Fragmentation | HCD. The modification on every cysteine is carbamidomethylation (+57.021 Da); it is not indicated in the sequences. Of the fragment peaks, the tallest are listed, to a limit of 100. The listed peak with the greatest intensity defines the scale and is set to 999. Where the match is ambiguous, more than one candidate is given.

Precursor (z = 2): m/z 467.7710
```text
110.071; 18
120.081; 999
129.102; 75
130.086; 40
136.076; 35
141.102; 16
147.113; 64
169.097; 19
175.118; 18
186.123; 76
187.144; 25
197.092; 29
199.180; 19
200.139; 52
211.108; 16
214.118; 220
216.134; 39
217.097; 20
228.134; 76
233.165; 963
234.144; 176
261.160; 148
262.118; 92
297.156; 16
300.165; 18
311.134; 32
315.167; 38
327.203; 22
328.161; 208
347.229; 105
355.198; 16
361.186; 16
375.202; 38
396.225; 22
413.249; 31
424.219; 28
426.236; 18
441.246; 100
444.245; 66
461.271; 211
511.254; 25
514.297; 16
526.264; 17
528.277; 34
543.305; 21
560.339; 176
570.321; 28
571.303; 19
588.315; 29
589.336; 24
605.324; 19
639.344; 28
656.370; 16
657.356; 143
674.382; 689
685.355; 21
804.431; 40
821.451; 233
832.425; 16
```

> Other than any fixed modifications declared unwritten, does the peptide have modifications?
No, there is none to report.

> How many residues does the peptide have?
A total of 8 residues.

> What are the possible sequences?
LFNVNLSK
Assignment confidence: very strong
Also possible: n/a

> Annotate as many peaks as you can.
y1 = 147.113 | y2 = 234.144 | y3 = 347.229 | y4 = 461.271 | y5 = 560.339 | y6 = 674.382 | y7 = 821.451 | b2 = 261.160 | b3 = 375.202 | b5 = 588.315 | y1-18 = 129.102 | y1-17 = 130.086 | y2-18 = 216.134 | y4-17 = 444.245 | y6-18 = 656.370 | y6-17 = 657.356 | y7-17 = 804.431 | a2 = 233.165 | int(NV-28) = 186.123 | int(NL-28) = 200.139 | int(NV) = 214.118 | int(NL) = 228.134 | int(FN) = 262.118 | int(NLS-18) = 297.156 | int(NLS) = 315.167 | int(VNL) = 327.203 | int(NVN) = 328.161 | int(FNV) = 361.186 | int(NVNL) = 441.246 | immonium F = 120.081